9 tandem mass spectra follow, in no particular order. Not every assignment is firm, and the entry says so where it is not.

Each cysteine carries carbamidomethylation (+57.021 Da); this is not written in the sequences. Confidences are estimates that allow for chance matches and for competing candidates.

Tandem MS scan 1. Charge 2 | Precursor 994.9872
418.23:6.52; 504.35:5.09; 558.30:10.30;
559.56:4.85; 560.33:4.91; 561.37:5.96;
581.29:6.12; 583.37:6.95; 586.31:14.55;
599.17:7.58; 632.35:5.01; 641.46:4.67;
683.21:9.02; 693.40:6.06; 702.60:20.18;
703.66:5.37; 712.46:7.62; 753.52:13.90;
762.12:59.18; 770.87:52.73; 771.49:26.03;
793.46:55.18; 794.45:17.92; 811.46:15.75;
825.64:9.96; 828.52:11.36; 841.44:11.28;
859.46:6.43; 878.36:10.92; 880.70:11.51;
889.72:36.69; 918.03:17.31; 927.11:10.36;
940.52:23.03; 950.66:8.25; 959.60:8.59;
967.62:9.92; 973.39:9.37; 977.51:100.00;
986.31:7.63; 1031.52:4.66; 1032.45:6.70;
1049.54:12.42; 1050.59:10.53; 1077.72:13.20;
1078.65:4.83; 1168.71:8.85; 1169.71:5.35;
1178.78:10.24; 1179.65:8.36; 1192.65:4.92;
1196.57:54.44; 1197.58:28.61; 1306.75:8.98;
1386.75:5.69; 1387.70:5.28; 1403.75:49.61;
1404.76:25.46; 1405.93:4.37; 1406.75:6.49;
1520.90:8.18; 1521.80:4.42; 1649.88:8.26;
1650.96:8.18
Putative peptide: AYVDHPQTHFPLNEQGK[Label:13C(6)15N(2)] 99%
Marked peaks: 762.12 = y13-18(2+), 793.46 = y7, 1196.57 = b10, 770.87 = y13(2+), 1403.75 = y12, 889.72 = b15(2+), 1197.58 = b10 M+1, 1404.76 = y12 M+1, 940.52 = y8, 702.60 = y12(2+), 918.03 = b16(2+), 811.46 = b7, 586.31 = b5, 1077.72 = y9, 1049.54 = b9, 828.52 = y14(2+), 1050.59 = b9 M+1, 558.30 = a5, 1178.78 = y10, 825.64 = b14(2+), 683.21 = b6, 1306.75 = y11, 959.60 = y16(2+), 1179.65 = y10 M+1, 1649.88 = b14, 950.66 = y16-18(2+), 1520.90 = b13, 1650.96 = b14 M+1, 583.37 = y5, 1032.45 = b9-17, 1406.75 = b12, 693.40 = y12-18(2+), 1386.75 = y12-17, 1387.70 = y12-17 M+1, 1078.65 = y9 M+1, 1031.52 = b9-18, 1521.80 = b13 M+1

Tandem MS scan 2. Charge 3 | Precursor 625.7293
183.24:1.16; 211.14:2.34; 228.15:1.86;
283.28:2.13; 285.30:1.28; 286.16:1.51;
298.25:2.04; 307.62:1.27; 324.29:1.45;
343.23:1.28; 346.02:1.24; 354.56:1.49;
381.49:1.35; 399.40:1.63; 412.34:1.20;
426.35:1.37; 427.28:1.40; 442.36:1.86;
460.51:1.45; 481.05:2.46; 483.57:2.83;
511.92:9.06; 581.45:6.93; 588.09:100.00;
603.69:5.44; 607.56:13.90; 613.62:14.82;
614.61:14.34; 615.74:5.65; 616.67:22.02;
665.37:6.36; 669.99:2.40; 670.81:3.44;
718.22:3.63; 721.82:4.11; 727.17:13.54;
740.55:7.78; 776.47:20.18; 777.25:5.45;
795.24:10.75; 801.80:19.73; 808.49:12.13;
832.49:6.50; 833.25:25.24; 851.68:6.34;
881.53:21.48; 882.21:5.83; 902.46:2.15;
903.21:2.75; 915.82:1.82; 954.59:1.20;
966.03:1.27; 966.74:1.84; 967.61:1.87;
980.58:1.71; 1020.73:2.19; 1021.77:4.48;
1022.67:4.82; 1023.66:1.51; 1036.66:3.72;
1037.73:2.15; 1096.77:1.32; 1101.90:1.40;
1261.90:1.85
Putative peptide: IPIVNTK[Label:13C(6)15N(2)]GESTIPLIK[Label:13C(6)15N(2)]K[Label:13C(6)15N(2)] 99%
Marked peaks: 588.09 = y16(3+), 833.25 = y15(2+), 881.53 = y16(2+), 776.47 = y14(2+), 727.17 = y13(2+), 481.05 = b9(2+), 669.99 = y12(2+), 211.14 = b2

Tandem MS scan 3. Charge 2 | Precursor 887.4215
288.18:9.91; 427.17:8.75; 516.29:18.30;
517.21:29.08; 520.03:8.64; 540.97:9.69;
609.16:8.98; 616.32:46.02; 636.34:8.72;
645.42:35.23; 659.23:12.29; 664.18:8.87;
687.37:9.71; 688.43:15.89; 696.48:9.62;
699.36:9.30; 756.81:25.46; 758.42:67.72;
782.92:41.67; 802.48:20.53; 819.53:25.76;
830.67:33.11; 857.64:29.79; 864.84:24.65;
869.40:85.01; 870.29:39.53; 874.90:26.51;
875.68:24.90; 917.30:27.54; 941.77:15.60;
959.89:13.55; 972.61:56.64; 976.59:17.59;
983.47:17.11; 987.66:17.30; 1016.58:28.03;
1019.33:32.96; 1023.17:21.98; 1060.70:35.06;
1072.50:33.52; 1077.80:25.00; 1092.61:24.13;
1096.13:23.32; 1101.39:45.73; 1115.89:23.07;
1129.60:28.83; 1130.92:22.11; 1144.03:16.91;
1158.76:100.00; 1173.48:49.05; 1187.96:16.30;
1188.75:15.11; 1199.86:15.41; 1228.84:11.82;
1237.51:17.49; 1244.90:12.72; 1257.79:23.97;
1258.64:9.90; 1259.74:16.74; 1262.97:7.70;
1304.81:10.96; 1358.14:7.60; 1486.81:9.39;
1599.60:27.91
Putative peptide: [Delta:H(2)C(2)]-MDDEVWDVLEEVIR 85%
Marked peaks: 1158.76 = y9, 758.42 = y6, 972.61 = y8, 616.32 = b5, 645.42 = y5, 857.64 = y7, 517.21 = b4, 1129.60 = b9, 1016.58 = b8, 1599.60 = b13, 917.30 = b7, 1257.79 = y10, 802.48 = b6, 516.29 = y4, 288.18 = y2, 1486.81 = b12

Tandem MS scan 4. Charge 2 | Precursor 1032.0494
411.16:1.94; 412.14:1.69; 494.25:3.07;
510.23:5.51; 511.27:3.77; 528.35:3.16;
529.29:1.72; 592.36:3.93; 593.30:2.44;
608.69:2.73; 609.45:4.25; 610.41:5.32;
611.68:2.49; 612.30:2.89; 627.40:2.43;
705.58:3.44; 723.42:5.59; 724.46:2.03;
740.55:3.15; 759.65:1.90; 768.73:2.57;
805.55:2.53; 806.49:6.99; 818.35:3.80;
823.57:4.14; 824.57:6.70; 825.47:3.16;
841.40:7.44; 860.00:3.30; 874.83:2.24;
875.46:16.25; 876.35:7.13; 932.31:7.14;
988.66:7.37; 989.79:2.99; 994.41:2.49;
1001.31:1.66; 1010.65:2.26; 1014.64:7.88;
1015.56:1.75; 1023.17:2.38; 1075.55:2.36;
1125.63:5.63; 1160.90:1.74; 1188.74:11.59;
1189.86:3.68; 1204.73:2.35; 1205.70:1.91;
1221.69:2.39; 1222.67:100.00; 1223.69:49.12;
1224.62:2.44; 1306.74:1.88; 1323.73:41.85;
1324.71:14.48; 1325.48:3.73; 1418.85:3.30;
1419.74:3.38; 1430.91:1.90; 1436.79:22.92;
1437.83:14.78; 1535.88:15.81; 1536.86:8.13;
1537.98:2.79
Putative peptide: SLNNVVLTPHIGNATFEAR[Label:13C(6)15N(4)] 99%
Marked peaks: 1222.67 = y11, 1223.69 = y11 M+1, 1323.73 = y12, 1436.79 = y13, 875.46 = y8, 1535.88 = y14, 1437.83 = y13 M+1, 1324.71 = y12 M+1, 1188.74 = b11, 1536.86 = y14 M+1, 841.40 = b8, 876.35 = y8 M+1, 824.57 = b8-17, 1125.63 = y10, 723.42 = b7-17, 510.23 = b5-18, 610.41 = b6-17, 609.45 = b6-18, 823.57 = b8-18, 1189.86 = b11 M+1, 1419.74 = y13-17, 1418.85 = y13-18, 528.35 = b5, 825.47 = b8-17 M+1, 740.55 = b7, 627.40 = b6, 1023.17 = precursor-18(2+), 1075.55 = b10, 1204.73 = y11-18, 724.46 = b7-17 M+1, 1430.91 = b14

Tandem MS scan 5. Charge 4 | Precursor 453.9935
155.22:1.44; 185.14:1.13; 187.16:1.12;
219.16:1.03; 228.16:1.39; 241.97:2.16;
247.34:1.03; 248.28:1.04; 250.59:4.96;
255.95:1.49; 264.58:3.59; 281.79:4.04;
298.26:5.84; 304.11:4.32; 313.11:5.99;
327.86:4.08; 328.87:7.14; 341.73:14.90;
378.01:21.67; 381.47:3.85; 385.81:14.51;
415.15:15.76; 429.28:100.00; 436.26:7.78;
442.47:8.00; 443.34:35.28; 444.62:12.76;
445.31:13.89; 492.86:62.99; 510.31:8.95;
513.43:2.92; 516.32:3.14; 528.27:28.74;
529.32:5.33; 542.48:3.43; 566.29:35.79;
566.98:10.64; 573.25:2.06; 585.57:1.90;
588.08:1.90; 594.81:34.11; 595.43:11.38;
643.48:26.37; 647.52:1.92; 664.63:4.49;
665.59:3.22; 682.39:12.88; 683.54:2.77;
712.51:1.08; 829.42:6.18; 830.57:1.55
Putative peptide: GHFVSPGFVDVHVHLR[Label:13C(6)15N(4)] 99%
Marked peaks: 429.28 = y11(3+), 492.86 = y8(2+), 566.29 = y9(2+), 443.34 = y7(2+), 594.81 = y10(2+), 528.27 = b5, 643.48 = y11(2+), 378.01 = y9(3+), 415.15 = b8(2+), 341.73 = b7(2+), 385.81 = y6(2+), 682.39 = b7, 510.31 = b5-18, 829.42 = b8, 313.11 = b6(2+), 298.26 = y2, 529.32 = b5 M+1, 264.58 = b5(2+), 516.32 = y4-18, 513.43 = b10-18(2+), 683.54 = b7 M+1, 830.57 = b8 M+1

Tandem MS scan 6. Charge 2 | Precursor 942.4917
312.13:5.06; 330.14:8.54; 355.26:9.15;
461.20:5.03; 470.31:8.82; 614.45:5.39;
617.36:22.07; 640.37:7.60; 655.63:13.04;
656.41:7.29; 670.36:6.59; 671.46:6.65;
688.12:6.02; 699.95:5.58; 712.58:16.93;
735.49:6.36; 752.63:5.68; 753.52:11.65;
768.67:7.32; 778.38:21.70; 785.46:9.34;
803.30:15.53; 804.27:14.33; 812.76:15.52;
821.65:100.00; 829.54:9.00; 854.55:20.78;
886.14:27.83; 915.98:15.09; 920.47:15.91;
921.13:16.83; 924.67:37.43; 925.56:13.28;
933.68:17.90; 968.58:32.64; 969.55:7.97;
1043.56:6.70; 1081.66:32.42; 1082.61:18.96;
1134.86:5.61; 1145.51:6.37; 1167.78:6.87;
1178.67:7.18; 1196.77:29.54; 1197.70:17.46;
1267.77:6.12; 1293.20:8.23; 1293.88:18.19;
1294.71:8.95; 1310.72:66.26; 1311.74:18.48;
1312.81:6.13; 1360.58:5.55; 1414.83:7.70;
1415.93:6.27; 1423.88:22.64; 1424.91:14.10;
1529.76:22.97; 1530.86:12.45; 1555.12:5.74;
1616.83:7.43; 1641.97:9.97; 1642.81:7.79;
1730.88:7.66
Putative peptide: IESMLNDINTK[Label:13C(6)15N(2)]FDSIK[Label:13C(6)15N(2)] 99%
Marked peaks: 821.65 = y14(2+), 1310.72 = y11, 968.58 = y8, 1081.66 = y9, 1196.77 = y10, 886.14 = y15(2+), 1529.76 = b13, 1423.88 = y12, 617.36 = y5, 854.55 = y7, 1082.61 = y9 M+1, 1311.74 = y11 M+1, 933.68 = precursor-18(2+), 1197.70 = y10 M+1, 712.58 = y12(2+), 803.30 = b7, 1424.91 = y12 M+1, 1530.86 = b13 M+1, 753.52 = y6, 1641.97 = y14, 785.46 = b7-18, 355.26 = y3, 470.31 = y4, 330.14 = b3, 969.55 = y8 M+1, 1642.81 = y14 M+1, 1414.83 = b12, 1616.83 = b14, 1178.67 = y10-18, 671.46 = b6-17, 670.36 = b6-18, 735.49 = y6-18, 1415.93 = b12 M+1, 1267.77 = b11, 312.13 = b3-18, 461.20 = b4

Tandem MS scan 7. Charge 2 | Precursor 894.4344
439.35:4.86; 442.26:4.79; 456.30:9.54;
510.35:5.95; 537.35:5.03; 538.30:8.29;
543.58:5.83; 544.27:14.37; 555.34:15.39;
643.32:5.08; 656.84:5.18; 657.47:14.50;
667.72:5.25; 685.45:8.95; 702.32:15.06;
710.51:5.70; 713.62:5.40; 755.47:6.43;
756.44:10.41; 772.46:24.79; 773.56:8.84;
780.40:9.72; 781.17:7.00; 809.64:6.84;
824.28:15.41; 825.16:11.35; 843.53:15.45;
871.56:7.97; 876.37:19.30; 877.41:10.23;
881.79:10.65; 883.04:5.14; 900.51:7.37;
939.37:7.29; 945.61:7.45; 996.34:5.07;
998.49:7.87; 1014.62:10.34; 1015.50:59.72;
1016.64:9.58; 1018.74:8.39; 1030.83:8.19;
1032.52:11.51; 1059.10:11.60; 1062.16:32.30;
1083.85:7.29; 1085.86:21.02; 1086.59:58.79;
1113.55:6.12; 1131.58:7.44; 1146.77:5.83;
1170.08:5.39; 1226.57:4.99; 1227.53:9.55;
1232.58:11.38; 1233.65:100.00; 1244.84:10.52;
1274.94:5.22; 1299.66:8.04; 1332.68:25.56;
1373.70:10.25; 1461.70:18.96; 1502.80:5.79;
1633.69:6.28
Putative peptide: LNVEVFADGADIEEMK[Label:13C(6)15N(2)] 99%
Marked peaks: 1233.65 = y11, 1015.50 = y9, 1086.59 = y10, 1332.68 = y12, 772.46 = y6, 1461.70 = y13, 843.53 = y7, 555.34 = b5, 702.32 = b6, 657.47 = y5, 544.27 = y4, 756.44 = b7-17, 1373.70 = b13, 456.30 = b4, 685.45 = b6-17, 538.30 = b5-17, 871.56 = b8-17, 945.61 = b9, 1131.58 = b11, 900.51 = y8, 1633.69 = b15, 1113.55 = b11-18, 1502.80 = b14, 537.35 = b5-18, 1226.57 = b12-18, 439.35 = b4-17

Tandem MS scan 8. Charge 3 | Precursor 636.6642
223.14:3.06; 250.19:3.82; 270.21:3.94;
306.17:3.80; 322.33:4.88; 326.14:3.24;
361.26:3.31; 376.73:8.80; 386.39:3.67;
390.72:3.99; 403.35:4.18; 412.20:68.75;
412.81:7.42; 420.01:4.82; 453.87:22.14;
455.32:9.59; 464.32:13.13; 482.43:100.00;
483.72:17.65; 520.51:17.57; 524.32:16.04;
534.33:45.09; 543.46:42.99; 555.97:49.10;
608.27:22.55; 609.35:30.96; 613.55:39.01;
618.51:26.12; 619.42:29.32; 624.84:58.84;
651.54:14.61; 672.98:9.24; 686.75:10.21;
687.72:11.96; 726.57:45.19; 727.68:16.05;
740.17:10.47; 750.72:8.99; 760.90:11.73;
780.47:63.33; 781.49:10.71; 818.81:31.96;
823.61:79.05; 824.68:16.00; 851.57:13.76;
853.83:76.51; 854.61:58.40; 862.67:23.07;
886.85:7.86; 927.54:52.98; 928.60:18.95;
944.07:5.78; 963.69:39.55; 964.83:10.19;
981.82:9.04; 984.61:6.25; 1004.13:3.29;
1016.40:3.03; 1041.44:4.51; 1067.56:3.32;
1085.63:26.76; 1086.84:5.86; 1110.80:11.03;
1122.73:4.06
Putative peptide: TR[Label:13C(6)15N(4)]YDSFFGTPLDSLLR[Label:13C(6)15N(4)] 75%
Marked peaks: 823.61 = y7, 780.47 = b6, 927.54 = b7, 726.57 = y6, 534.33 = b9-18(2+), 543.46 = b9(2+), 613.55 = y5, 1085.63 = b9, 862.67 = b15(2+), 453.87 = y8-18(2+), 928.60 = b7 M+1, 727.68 = y6 M+1, 824.68 = y7 M+1, 464.32 = b7(2+), 781.49 = b6 M+1, 672.98 = y12-18(2+), 981.82 = y9, 984.61 = b8, 403.35 = a3, 390.72 = b6(2+), 1067.56 = b9-18

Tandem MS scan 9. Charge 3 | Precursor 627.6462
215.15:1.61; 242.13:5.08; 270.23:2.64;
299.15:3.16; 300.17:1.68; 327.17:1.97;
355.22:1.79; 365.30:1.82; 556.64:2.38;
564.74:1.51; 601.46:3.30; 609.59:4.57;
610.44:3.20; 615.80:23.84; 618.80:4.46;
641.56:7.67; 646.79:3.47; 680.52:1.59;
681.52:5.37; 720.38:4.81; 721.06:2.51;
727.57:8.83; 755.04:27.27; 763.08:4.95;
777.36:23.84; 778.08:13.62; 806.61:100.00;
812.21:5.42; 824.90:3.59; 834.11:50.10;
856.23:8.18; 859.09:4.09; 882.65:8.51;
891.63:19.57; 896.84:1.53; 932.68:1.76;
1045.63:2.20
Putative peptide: VDGTFNDSLSYLDYK[Label:13C(6)15N(2)]K[Label:13C(6)15N(2)] 90%
Marked peaks: 834.11 = y14(2+), 755.04 = y12(2+), 615.80 = y10-17(2+) or y10-18(2+), 891.63 = y15(2+), 882.65 = y15-18(2+), 681.52 = y11(2+), 824.90 = y14-18(2+), 1045.63 = y8, 215.15 = b2

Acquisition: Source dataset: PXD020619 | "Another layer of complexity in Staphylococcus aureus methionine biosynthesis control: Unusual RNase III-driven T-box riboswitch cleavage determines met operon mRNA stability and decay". Sample origin: Staphylococcus aureus subsp. aureus str. Newman. Digestion enzyme: trypsin. Expect fragment mass errors of up to 0.5 m/z.